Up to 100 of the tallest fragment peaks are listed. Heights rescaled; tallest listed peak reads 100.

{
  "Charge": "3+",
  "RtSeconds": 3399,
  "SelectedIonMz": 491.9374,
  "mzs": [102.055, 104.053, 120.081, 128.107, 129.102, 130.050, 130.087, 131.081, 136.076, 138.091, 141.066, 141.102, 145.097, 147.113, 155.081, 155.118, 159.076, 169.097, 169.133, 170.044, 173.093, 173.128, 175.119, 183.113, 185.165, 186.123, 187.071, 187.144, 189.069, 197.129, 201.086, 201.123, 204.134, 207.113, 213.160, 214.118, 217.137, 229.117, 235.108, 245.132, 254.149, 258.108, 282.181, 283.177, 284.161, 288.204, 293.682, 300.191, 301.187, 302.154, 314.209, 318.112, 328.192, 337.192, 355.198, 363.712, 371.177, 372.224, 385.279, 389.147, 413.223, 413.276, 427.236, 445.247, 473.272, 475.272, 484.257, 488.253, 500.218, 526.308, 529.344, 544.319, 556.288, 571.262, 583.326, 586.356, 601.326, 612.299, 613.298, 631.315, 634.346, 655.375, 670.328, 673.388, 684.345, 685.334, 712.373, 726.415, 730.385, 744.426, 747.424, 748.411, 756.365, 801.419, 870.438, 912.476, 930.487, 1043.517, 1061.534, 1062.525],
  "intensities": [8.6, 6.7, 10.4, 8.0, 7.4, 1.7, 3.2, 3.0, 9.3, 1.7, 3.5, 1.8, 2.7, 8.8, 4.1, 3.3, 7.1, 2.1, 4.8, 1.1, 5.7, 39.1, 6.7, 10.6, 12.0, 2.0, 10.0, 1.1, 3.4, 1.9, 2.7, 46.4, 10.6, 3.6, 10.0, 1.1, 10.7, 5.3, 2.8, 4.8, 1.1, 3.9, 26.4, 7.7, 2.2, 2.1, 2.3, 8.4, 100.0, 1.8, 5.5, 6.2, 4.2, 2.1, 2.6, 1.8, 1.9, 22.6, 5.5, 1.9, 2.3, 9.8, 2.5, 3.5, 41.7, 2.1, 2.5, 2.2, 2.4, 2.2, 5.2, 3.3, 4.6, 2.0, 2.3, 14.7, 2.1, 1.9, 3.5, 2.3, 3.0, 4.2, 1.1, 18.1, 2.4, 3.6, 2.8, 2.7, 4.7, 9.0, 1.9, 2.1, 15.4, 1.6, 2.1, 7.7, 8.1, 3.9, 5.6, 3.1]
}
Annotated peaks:
mz,ion
147.11,y1
204.13,y2
301.19,y3
372.22,y4
473.27,y5
586.36,y6
293.68,y6++
673.39,y7
744.43,y8
930.49,y10
1061.53,y11
201.12,b2
300.19,b3
413.28,b4
544.32,b5
730.39,b7
801.42,b8
129.10,y1-H2O
130.09,y1-NH3
186.12,y2-H2O
283.18,y3-H2O
284.16,y3-NH3
355.20,y4-NH3
655.38,y7-H2O
328.19,y7-H2O++
726.42,y8-H2O
363.71,y8-H2O++
912.48,y10-H2O
1043.52,y11-H2O
183.11,b2-H2O
282.18,b3-H2O
526.31,b5-H2O
583.33,b6-H2O
712.37,b7-H2O
870.44,b9-H2O
173.13,a2
385.28,a4
131.08,int. AS-CO
141.07,int. AS-H2O
141.10,int. AP-CO
145.10,int. TA-CO
155.08,int. PG
159.08,int. AS
169.10,int. AP
173.09,int. TA
185.17,int. VI-CO
187.07,int. GE
189.07,int. MG
201.09,int. EA
213.16,int. VI
217.14,int. IM-CO
245.13,int. IM
258.11,int. GEA
302.15,int. IMG
314.21,int. TVI
318.11,int. MGE
389.15,int. MGEA
445.25,int. TVIM
102.06,imm E
104.05,imm M
Peptide: VTVIMGEASLTAPGK (confidence 99%)
Chemical formula: C64H112N16O21S
Calculated mass: 1472.7909 Da
Explained intensity: 81%
Bonds covered: 12 of 14
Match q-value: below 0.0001
Protein's organism: Paracoccus denitrificans
Precursor neutral mass: 1472.790 Da
Order not shown by the fragments: V1-T2, G6-E7

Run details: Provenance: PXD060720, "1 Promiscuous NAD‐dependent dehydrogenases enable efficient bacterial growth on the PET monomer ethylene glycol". The sample is from Paracoccus denitrificans SD1. The digesting enzyme was trypsin. Instrument = Orbitrap Exploris 480; fragmentation = HCD.